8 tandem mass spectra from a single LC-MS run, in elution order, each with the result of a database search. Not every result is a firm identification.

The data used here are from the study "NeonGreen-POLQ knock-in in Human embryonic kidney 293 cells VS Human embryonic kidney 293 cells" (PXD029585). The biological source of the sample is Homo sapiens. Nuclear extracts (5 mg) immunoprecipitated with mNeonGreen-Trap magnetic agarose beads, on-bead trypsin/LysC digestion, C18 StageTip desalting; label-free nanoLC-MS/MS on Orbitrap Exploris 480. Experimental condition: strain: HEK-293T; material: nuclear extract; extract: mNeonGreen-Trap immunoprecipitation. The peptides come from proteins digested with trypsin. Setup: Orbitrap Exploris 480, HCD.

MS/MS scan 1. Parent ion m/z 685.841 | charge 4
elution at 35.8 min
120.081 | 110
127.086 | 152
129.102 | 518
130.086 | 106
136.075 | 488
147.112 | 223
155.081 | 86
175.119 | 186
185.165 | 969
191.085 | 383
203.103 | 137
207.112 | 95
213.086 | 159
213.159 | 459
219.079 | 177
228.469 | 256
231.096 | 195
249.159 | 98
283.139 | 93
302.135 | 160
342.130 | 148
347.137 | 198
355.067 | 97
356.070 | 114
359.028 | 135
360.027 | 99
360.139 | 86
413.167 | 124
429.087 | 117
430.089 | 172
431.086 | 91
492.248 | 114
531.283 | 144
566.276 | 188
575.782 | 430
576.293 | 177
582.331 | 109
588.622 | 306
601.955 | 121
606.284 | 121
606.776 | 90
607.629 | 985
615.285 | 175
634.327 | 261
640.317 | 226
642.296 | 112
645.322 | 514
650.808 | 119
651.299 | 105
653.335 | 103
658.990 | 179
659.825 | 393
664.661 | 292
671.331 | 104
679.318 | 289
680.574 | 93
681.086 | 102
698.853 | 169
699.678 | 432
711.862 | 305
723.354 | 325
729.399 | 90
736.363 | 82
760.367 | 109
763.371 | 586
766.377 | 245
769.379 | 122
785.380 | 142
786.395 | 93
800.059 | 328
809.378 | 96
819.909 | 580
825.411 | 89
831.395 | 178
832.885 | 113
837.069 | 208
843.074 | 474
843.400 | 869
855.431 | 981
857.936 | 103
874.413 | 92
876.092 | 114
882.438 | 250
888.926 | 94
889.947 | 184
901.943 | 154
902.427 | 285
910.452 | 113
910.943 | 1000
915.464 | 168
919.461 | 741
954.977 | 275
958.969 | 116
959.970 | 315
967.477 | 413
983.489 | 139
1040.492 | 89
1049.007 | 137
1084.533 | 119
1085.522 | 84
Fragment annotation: y(1) = 175.12, y(13)++ = 711.86, y(14)++ = 769.38, y(16)++ = 882.44, y(16)+++ = 588.62, y(17)++ = 910.94, y(17)+++ = 607.63, y(18)++ = 967.48, y(18)+++ = 645.32, y(19)++ = 1049.01, y(19)+++ = 699.68, y(20)++ = 1084.53, y(20)+++ = 723.35, y(21)+++ = 766.38, y(22)+++ = 800.06, y(23)+++ = 843.07, y(24)+++ = 876.09, b(2) = 213.16, b(8) = 919.46, y(14)-H2O++ = 760.37, y(17)-H2O++ = 901.94, y(17)-NH3++ = 902.43, y(18)-NH3++ = 958.97, y(19)-NH3++ = 1040.49, a(2) = 185.17, precursor-H2O++++ = 681.09, internal-GP-CO = 127.09, internal-GP = 155.08, internal-ET-CO = 203.10, internal-ET-H2O = 213.09, internal-ET = 231.10, internal-TEA = 302.14, internal-PED = 342.13, internal-ETE = 360.14, imm(Y) = 136.08
Assignment: IVETEAYLGPEDEAAHSRGGRQTPR at M+1
Estimated confidence: secure, 99%

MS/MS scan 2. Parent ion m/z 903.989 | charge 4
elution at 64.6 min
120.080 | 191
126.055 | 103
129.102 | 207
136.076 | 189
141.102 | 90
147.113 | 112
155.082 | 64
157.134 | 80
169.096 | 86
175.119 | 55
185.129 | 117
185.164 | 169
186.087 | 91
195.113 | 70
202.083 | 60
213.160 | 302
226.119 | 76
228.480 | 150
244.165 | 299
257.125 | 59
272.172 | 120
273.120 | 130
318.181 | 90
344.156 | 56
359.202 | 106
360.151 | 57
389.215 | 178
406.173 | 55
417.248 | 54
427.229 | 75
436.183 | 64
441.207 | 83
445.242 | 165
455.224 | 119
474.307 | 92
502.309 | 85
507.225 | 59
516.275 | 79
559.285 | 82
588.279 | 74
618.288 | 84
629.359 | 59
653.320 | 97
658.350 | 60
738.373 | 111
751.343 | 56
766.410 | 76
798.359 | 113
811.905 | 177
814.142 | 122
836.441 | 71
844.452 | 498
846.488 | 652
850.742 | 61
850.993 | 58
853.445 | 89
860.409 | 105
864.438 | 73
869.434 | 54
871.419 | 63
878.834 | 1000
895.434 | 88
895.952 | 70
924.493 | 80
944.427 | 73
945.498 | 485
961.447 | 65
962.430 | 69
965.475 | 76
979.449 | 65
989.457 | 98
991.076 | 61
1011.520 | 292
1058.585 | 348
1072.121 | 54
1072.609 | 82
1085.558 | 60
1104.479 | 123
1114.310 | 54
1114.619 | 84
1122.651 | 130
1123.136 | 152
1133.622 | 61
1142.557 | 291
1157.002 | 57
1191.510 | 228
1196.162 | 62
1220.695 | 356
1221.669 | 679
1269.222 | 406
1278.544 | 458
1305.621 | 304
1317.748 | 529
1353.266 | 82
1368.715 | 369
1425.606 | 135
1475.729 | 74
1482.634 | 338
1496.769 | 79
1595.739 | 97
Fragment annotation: y(1) = 147.11, y(2) = 244.17, y(18)++ = 1072.12, y(21)++ = 1220.70, y(22)++ = 1269.22, y(22)+++ = 846.49, y(23)++ = 1317.75, y(23)+++ = 878.83, y(24)++ = 1353.27, b(3) = 202.08, b(5) = 360.15, b(11) = 979.45, y(1)-H2O = 129.10, b(6)-H2O = 455.22, b(7)-H2O = 618.29, b(11)-NH3 = 962.43, internal-NAA = 257.13, internal-SNA = 273.12, internal-SNAA = 344.16, internal-YSNA = 436.18, imm(Y) = 136.08
Assignment: GSGTGIYSNAAPPPVTYQGNLYRPLLR[+28.0313]GQAQIPK
Estimated confidence: outside chance, 20%
Runners-up: GSGTGIYSNAAPPPVTYQGNLYR[+28.0313]PLLRGQAQIPK - outside chance, 15%
Too few site-determining ions to place the modification firmly.

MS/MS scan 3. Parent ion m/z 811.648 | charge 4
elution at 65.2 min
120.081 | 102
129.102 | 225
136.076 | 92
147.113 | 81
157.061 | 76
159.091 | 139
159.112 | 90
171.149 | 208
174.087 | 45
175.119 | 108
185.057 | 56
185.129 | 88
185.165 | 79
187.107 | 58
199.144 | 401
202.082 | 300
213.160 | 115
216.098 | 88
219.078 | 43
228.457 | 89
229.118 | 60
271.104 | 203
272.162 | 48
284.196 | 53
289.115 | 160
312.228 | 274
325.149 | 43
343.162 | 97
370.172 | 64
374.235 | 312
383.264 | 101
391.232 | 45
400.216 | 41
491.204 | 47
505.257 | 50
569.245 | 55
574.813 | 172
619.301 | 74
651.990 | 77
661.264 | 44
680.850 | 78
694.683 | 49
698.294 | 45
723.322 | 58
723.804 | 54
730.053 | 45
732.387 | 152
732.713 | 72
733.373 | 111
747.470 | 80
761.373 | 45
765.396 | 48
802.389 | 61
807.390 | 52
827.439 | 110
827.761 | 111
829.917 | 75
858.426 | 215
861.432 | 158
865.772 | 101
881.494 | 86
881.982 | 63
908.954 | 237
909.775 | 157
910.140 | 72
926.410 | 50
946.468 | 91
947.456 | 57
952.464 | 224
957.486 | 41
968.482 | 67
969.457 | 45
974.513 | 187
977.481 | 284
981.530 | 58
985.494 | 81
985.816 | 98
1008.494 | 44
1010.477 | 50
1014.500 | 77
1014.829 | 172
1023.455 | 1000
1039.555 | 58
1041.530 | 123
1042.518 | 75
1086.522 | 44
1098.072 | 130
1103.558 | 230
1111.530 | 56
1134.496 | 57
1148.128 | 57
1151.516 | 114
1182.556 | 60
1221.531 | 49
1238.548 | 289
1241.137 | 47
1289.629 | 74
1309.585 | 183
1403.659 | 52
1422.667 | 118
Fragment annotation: y(1) = 175.12, y(6) = 747.47, y(6)++ = 374.24, y(10)++ = 574.81, y(12)++ = 680.85, y(15)++ = 829.92, y(16)++ = 858.43, y(17)++ = 908.95, y(18)++ = 977.48, y(18)+++ = 651.99, y(19)++ = 1041.53, y(19)+++ = 694.68, y(20)++ = 1098.07, y(20)+++ = 732.39, y(21)+++ = 765.40, y(22)+++ = 827.44, y(23)+++ = 865.77, y(25)+++ = 952.46, y(26)+++ = 985.49, y(27)+++ = 1014.50, b(2) = 202.08, b(3) = 289.12, b(11) = 1289.63, y(18)-H2O++ = 968.48, b(2)-NH3 = 185.06, b(3)-H2O = 271.10, b(4)-H2O = 370.17, a(2) = 174.09, imm(F) = 120.08, imm(W) = 159.09, y(27)+++ M+1 = 1014.83
Assignment: SNSVEMDWVLKHTGPNSPDTANDGFVRLR at M+1
Estimated confidence: secure, 99%

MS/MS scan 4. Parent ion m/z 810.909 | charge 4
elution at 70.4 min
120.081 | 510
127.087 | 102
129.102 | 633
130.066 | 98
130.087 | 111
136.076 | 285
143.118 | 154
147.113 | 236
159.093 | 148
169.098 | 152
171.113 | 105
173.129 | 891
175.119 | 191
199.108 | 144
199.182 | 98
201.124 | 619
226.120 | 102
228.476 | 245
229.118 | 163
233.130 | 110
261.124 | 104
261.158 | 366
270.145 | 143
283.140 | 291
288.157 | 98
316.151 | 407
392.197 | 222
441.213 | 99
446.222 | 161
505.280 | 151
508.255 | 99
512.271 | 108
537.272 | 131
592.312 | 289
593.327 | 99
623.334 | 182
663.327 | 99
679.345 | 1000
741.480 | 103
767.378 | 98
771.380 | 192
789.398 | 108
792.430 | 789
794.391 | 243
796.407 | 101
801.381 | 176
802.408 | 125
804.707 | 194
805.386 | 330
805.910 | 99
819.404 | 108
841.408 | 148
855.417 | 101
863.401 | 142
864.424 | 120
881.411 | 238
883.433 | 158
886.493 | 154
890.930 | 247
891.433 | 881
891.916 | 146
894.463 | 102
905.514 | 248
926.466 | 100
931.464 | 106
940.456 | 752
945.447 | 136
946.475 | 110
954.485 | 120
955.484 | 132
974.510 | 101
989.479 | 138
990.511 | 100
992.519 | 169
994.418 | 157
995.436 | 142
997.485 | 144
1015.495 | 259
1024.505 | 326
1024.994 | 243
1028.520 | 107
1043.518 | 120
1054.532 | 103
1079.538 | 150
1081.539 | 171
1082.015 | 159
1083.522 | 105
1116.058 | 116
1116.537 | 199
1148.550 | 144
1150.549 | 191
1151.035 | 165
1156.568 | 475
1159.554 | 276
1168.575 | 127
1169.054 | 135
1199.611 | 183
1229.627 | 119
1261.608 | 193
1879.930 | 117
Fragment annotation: y(1) = 147.11, y(2) = 261.16, y(3) = 392.20, y(4) = 505.28, y(5) = 592.31, y(6) = 679.35, y(7) = 792.43, y(8) = 905.51, b(2) = 201.12, b(3) = 316.15, b(8) = 886.49, b(16)++ = 855.42, b(17)++ = 890.93, b(18) = 1879.93, b(18)++ = 940.46, b(20)++ = 1024.51, b(21)++ = 1081.54, b(23)++ = 1168.58, y(1)-H2O = 129.10, y(1)-NH3 = 130.09, y(19)-H2O++ = 955.48, y(23)-H2O++ = 1169.05, b(5)-H2O = 512.27, b(18)-H2O++ = 931.46, b(20)-H2O++ = 1015.50, b(22)-NH3++ = 1116.54, b(23)-H2O++ = 1159.55, a(2) = 173.13, a(3) = 288.16, internal-AV-CO = 143.12, internal-PA = 169.10, internal-AV = 171.11, internal-LD = 229.12, internal-PAN = 283.14
Assignment: SLDLTVKEPSNESN[+0.9840]GHAVPANSSLLSSLMNK
Estimated confidence: uncertain, 50%
Runners-up: SLDLTVKEPSN[+0.9840]ESNGHAVPANSSLLSSLMNK - uncertain, 40%
Too few site-determining ions to place the modification firmly.

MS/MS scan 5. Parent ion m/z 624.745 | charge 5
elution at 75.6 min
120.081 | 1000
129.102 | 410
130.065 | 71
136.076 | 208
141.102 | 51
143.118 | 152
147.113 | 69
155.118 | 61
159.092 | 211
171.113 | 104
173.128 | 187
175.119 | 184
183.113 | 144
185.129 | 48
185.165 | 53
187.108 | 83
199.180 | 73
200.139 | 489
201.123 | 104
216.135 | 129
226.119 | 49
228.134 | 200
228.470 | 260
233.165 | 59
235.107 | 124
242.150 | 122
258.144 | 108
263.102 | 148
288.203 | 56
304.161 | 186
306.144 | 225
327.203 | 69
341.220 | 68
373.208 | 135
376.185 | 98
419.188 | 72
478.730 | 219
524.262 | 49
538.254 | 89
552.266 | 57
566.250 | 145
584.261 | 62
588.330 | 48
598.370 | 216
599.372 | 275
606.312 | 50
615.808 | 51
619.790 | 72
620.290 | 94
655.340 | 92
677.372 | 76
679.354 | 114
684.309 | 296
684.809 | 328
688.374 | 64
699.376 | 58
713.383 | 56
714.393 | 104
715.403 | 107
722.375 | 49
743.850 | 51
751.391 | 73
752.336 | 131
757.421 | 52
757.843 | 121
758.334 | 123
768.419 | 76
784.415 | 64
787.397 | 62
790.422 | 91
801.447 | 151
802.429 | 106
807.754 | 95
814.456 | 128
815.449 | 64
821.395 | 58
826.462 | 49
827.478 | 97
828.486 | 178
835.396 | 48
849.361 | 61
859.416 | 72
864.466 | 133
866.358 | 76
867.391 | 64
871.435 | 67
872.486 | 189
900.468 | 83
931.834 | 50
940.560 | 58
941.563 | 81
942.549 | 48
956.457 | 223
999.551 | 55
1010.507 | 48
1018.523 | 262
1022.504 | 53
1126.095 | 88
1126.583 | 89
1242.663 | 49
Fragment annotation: y(1) = 175.12, y(6) = 757.42, y(7) = 814.46, y(8) = 942.55, y(11) = 1242.66, y(14)++ = 790.42, y(18)++ = 1018.52, y(18)+++ = 679.35, y(20)++ = 1126.10, y(22)+++ = 807.75, y(24)+++ = 864.47, b(2) = 228.13, b(3) = 327.20, b(14)++ = 713.38, b(17)+++ = 588.33, a(2) = 200.14, imm(W) = 159.09
Assignment: NLVSLGLAVSKPDMISHLENGKGPWVTVR at M+2
Estimated confidence: secure, 99%

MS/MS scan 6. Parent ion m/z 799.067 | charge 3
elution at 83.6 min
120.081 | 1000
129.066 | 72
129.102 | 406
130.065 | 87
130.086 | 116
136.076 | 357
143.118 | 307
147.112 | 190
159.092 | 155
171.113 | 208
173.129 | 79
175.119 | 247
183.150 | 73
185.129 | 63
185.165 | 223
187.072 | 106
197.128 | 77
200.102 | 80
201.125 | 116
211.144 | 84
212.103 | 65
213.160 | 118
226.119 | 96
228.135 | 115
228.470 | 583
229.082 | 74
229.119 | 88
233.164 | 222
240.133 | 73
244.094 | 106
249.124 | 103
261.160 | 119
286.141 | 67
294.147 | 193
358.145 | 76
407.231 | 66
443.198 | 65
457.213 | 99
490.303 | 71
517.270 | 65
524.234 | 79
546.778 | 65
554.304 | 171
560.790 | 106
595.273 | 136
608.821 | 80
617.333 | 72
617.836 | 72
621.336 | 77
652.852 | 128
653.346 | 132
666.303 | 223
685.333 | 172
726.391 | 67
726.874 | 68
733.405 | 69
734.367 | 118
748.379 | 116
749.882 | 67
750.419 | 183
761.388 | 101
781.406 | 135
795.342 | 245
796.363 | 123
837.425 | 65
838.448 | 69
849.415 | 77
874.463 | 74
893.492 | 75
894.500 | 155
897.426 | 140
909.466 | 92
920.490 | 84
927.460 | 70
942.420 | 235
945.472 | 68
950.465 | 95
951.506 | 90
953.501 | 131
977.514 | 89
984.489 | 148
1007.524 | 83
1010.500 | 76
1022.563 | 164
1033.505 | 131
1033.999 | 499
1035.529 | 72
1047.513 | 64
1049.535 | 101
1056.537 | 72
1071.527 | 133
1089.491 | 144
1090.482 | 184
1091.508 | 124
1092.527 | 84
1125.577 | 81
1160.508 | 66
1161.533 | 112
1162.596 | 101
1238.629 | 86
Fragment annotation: y(1) = 175.12, y(4) = 524.23, y(5) = 595.27, y(6) = 666.30, y(7) = 795.34, y(8) = 942.42, y(9) = 1089.49, y(10) = 1160.51, y(18)++ = 1033.51, b(2) = 213.16, b(9)++ = 517.27, b(10)++ = 560.79, b(11)++ = 617.33, b(12)++ = 652.85, b(13)++ = 726.39, b(4)-H2O = 407.23, b(11)-NH3++ = 608.82, b(19)-H2O++ = 1035.53, a(2) = 185.17, imm(F) = 120.08, b(11)++ M+1 = 617.84, y(18)++ M+1 = 1034.00
Assignment: VLDPSHRDISLAFFEAASMMR at M+2
Estimated confidence: secure, 99%

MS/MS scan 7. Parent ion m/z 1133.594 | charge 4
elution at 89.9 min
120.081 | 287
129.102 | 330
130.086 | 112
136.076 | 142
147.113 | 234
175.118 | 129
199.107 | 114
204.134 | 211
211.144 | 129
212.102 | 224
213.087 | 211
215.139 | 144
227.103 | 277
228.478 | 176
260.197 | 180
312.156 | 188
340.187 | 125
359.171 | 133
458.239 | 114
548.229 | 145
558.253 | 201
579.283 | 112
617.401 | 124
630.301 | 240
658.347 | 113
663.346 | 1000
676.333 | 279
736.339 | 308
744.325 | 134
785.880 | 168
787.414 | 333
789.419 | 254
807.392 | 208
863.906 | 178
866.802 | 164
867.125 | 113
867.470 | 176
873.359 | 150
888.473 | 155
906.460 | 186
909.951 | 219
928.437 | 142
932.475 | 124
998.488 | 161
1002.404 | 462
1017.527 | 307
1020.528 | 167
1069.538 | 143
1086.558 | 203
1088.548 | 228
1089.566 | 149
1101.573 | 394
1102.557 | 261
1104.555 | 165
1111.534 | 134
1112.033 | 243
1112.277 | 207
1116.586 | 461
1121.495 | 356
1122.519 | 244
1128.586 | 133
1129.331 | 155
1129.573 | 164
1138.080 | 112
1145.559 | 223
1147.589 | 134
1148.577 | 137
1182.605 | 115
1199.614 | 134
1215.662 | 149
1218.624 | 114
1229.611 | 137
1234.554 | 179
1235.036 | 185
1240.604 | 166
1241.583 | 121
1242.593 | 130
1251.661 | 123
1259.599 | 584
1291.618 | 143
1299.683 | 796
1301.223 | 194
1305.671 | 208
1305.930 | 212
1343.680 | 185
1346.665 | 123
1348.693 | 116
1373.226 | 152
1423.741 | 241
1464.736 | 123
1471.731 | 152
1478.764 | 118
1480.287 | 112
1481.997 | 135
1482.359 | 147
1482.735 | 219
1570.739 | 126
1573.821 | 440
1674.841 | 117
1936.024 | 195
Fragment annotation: y(1) = 147.11, y(5) = 663.35, y(19)++ = 1088.55, y(20)++ = 1138.08, y(23)++ = 1299.68, y(23)+++ = 866.80, y(24)++ = 1373.23, y(25)++ = 1423.74, y(26)++ = 1480.29, b(8) = 998.49, b(9) = 1145.56, b(10) = 1259.60, b(10)++ = 630.30, b(12)++ = 736.34, b(13) = 1570.74, b(13)++ = 785.88, y(1)-H2O = 129.10, y(1)-NH3 = 130.09, y(20)-NH3++ = 1129.57, b(10)-H2O = 1241.58, b(10)-NH3 = 1242.59, precursor-H2O++++ = 1128.59, internal-PDV = 312.16, internal-FNP = 359.17, imm(F) = 120.08, imm(Y) = 136.08
Assignment: IDQLDREQFNPDVITFPIIVHFGIRPAQLSYAGDPQYQK at M+2
Estimated confidence: probable, 90%

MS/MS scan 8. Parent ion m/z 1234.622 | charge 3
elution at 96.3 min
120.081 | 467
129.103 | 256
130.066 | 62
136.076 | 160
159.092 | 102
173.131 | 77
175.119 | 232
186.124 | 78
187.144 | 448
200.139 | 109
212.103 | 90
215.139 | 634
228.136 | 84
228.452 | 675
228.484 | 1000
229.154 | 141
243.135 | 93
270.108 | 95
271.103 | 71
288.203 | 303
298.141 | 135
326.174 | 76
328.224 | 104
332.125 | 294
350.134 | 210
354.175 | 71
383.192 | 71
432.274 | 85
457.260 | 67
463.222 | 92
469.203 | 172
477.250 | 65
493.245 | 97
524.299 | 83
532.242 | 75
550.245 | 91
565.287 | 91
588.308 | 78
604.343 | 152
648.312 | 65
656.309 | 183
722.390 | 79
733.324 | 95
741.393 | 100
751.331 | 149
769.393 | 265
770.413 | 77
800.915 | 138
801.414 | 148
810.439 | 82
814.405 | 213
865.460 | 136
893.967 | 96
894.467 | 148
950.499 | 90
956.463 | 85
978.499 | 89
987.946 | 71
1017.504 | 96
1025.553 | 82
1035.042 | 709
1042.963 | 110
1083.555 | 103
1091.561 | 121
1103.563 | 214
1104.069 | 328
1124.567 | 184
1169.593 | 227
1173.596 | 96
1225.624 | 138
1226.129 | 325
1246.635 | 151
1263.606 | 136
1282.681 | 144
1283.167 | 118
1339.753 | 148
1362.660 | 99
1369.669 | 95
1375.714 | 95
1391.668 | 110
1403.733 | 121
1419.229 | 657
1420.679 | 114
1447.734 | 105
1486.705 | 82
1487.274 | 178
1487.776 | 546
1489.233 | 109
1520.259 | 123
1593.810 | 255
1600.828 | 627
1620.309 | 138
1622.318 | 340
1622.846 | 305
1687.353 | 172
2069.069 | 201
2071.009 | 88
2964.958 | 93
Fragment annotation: y(1) = 175.12, y(5) = 604.34, y(18) = 2069.07, y(18)++ = 1035.04, y(19)++ = 1091.56, y(21)++ = 1246.64, y(24)++ = 1419.23, b(3) = 350.13, b(4) = 463.22, b(5) = 550.25, b(7) = 751.33, b(3)-H2O = 332.13, b(5)-H2O = 532.24, b(7)-H2O = 733.32, b(24)-NH3++ = 1362.66, internal-DPL = 326.17, internal-PQQ = 354.18, internal-PQQD = 469.20, internal-PTFF = 493.25, internal-PTFFY = 656.31, internal-PTFFYI = 769.39, imm(F) = 120.08, imm(Y) = 136.08
Assignment: DSFISNSLPTFFYIPQQDPLKTNSQLDTSIQR at M+1
Estimated confidence: probable, 85%